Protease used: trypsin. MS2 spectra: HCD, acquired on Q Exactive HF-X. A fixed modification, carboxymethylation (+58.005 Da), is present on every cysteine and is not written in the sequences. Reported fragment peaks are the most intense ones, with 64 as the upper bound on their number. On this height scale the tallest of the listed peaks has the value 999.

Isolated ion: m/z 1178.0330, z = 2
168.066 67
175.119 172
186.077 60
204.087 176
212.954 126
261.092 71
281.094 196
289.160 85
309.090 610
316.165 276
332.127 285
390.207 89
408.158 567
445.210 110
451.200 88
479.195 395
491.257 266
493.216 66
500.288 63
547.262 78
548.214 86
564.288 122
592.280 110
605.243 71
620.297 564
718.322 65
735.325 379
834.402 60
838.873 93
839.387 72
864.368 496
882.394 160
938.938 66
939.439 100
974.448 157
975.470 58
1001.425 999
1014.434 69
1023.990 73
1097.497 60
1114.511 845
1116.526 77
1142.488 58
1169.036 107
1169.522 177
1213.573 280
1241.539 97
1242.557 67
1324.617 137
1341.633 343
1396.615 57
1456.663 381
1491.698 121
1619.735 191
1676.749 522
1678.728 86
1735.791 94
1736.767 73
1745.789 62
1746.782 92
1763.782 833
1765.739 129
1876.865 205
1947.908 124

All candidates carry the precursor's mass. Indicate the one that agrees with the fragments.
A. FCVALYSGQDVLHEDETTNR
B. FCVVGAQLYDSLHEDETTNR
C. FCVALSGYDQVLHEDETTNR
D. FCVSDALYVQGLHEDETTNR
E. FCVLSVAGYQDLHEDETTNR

C - FCVALSGYDQVLHEDETTNR.

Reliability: 99%
Fragment assignments:
175.119 → y1
261.092 → int CV
281.094 → a2
289.160 → y2
309.090 → b2
332.127 → int CVA
390.207 → y3
408.158 → b3
445.210 → int CVAL
451.200 → a4
479.195 → b4
491.257 → y4
564.288 → a5
592.280 → b5
620.297 → y5
718.322 → b7-H2O
735.325 → y6
838.873 → y14++
864.368 → y7
882.394 → y15++
938.938 → y16++
939.439 → y16++ iso1
974.448 → y17++
1001.425 → y8
1014.434 → b9
1023.990 → y18++
1097.497 → y9-NH3
1114.511 → y9
1142.488 → b10
1169.036 → precursor-H2O++
1169.522 → precursor-NH3++
1213.573 → y10
1241.539 → b11
1324.617 → y11-NH3
1341.633 → y11
1456.663 → y12
1491.698 → b13
1619.735 → y13
1676.749 → y14
1745.789 → y15-H2O
1746.782 → y15-H2O iso1
1763.782 → y15
1876.865 → y16
1947.908 → y17